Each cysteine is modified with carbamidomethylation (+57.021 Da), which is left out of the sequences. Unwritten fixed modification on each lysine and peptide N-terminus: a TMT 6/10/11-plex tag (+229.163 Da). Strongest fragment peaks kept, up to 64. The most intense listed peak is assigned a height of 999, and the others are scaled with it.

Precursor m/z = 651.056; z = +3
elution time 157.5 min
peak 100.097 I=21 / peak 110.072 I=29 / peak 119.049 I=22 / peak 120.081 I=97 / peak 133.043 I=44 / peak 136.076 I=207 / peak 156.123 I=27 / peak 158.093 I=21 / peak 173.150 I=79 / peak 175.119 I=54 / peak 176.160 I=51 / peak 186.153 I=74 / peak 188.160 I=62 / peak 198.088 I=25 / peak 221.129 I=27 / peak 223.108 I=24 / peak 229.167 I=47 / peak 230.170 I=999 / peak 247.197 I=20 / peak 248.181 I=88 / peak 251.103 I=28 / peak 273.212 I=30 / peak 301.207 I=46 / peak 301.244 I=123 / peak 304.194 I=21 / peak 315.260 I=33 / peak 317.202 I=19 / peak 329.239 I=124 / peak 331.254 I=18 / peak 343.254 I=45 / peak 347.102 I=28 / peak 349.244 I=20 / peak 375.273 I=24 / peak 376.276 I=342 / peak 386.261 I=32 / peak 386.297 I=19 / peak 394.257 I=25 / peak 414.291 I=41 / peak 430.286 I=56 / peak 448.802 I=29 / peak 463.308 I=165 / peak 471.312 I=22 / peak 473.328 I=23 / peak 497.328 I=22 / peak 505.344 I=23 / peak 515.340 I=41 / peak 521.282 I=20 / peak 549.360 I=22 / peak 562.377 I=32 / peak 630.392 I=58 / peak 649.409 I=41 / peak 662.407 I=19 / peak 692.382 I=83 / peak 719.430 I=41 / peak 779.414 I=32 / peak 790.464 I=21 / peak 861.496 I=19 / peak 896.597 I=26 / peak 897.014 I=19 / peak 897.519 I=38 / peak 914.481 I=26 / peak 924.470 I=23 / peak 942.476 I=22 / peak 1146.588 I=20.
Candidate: VTFDSYLYKK, 99%
Chemical formula: C85[13C]12H150N15[15N]3O23
Theoretical neutral mass: 1950.1435 Da
Bond coverage: 7 of 9
Protein match: Geranylgeranyl diphosphate reductase, chloroplastic (EMIHUDRAFT_432259, R1C779)
Taxon: Emiliania huxleyi
Observed mass: 1950.146 Da
Residues whose order the peaks leave open: F3-D4, Y8-K9
Peak assignments:
ion	m/z
cleaved tag	230.170
y1+	376.276
imm(Y)	136.076
b1+	329.239
a1+	301.244
imm(F)	120.081
b4+	692.382
y6++	630.392
b2+	430.286
b5+	779.414
y3++	448.802
y3+	896.597
a6+	914.481
b6-H2O+	924.470
y4++	505.344
a3+	549.360
b6+	942.476
Probably co-isolated: ALTFGACADYSVSK, 3+, precursor 650.01. Ions: b2+ 414.291, y2+ 463.308, b3+ 515.340, y3+ 562.377, y4+ 649.409, b4+ 662.407, b5+ 719.430, b6+ 790.464

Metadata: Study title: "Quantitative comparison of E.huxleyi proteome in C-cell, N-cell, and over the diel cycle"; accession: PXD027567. The sample analysed here came from Emiliania huxleyi. Cells sonicated in SDS buffer, FASP/on-filter tryptic digest, TMT labelling, C18 desalting; nanoLC (EASY-nLC 1000, C18, 4 h gradient) on Q Exactive HF. The protease here was trypsin. These are HCD spectra acquired on Q Exactive HF.